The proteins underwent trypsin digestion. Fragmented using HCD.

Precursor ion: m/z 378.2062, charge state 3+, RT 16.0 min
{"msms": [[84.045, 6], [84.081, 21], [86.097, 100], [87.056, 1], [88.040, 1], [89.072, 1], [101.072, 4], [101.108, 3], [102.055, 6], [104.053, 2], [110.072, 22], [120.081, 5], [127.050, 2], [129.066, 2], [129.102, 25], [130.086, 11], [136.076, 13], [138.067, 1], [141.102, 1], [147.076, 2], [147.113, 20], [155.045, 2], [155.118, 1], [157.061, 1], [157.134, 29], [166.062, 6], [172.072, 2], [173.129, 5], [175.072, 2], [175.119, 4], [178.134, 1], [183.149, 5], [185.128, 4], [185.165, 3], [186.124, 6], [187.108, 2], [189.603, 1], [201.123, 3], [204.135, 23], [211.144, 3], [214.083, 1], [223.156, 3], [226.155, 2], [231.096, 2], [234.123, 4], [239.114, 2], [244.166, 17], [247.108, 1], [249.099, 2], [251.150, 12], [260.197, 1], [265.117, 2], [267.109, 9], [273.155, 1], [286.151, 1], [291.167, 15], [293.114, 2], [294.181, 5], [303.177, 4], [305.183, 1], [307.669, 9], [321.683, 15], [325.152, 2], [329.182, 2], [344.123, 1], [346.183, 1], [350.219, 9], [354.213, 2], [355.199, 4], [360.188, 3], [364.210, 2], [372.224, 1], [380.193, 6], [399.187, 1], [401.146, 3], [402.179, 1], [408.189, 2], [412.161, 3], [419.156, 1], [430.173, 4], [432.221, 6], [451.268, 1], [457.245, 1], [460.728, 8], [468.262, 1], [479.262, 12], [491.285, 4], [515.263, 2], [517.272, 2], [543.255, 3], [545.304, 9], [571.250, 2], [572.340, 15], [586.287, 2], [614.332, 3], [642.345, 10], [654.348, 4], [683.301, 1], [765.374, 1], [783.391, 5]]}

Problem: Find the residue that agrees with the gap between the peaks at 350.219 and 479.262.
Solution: Here the gap is 129.043, a match for glutamate (E) with its residue mass of 129.043.

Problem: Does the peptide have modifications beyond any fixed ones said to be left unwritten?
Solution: No, there is none to report.

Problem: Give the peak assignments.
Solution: 147.11 y1, 204.14 y2, 291.17 y3, 189.60 y4++, 491.29 y5, 654.35 y6, 783.39 y7, 460.73 y8++, 517.27 y9++, 350.22 b3, 479.26 b4, 129.10 y1-H2O, 130.09 y1-NH3, 186.12 y2-H2O, 187.11 y2-NH3, 273.16 y3-H2O, 360.19 y4-H2O, 765.37 y7-H2O, 185.17 a2, 451.27 a4, 147.08 internal SS-CO, 157.06 internal SS-H2O, 173.13 internal IS-CO, 175.07 internal SS, 201.12 internal IS, 223.16 internal LH-CO, 239.11 internal HE-CO, 249.10 internal HE-H2O, 251.15 internal LH, 265.12 internal EY-CO, 267.11 internal HE, 293.11 internal EY, 380.19 internal LHE, 412.16 internal HEY-H2O, 430.17 internal HEY, 543.26 internal LHEY, 84.05 imm E-H2O, 84.08 imm K-NH3, 86.10 imm L/I, 101.11 imm K, 102.06 imm E, 110.07 imm H, 136.08 imm Y

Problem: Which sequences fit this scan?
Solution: VLHEYISSGK (near certain)

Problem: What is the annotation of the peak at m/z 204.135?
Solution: The ion at m/z 204.135 is y2, corresponding to the last 2 residues (GK), charge 1+.

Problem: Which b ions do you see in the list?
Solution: b3 and b4.

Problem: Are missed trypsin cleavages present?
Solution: There are none.

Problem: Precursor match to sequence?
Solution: The mass error is +3.8 ppm, as the calculated m/z is 378.2048.